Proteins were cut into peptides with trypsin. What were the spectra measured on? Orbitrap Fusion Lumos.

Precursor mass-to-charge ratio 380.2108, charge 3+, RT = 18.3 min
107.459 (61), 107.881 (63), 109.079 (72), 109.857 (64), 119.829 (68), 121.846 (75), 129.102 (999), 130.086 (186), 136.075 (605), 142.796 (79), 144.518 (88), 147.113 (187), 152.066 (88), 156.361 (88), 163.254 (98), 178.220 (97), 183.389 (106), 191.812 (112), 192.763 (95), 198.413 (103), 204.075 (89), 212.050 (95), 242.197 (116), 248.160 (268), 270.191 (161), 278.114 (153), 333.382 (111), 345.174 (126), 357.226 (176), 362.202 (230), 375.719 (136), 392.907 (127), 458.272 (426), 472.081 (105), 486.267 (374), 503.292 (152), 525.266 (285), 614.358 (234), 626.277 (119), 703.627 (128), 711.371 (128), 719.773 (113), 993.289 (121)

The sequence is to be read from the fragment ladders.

The precursor at m/z 380.2108, charge 3+, has a neutral mass of 1137.611 Da.

The y-ion series, read from the C-terminus, with a start of 19.018 (water plus a proton):
y1 147.113: +128.095 = K
y2 248.160: +101.047 = T
y3 362.202: +114.042 = N
y4 525.266: +163.064 = Y
Last y -> MH+ (whole peptide): 613.35 = unidentified residues

b fragments, read from the N-terminus, starting with one proton (1.007):
b2 270.191: +269.184 = a gap, perhaps L/I + R
b3 357.226: +87.035 = S
b4 486.267: +129.041 = E
b5 614.358: +128.091 = K

Partial sequence: (269.184 Da)SEKYNTK.

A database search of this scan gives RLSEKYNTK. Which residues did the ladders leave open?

RL accounts for the 269.184 gap (calc. 269.185).
Whole peptide: calculated 1137.614 Da, measured 1137.611.

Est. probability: 99%
Fragment annotation: 147.113 [y(1)] | 248.160 [y(2)] | 362.202 [y(3)] | 525.266 [y(4)] | 270.191 [b(2)] | 357.226 [b(3)] | 486.267 [b(4)] | 614.358 [b(5)] | 129.102 [y(1)-H2O] | 130.086 [y(1)-NH3] | 345.174 [y(3)-NH3] | 242.197 [a(2)] | 458.272 [a(4)] | 278.114 [int. YN] | 136.075 [imm Y]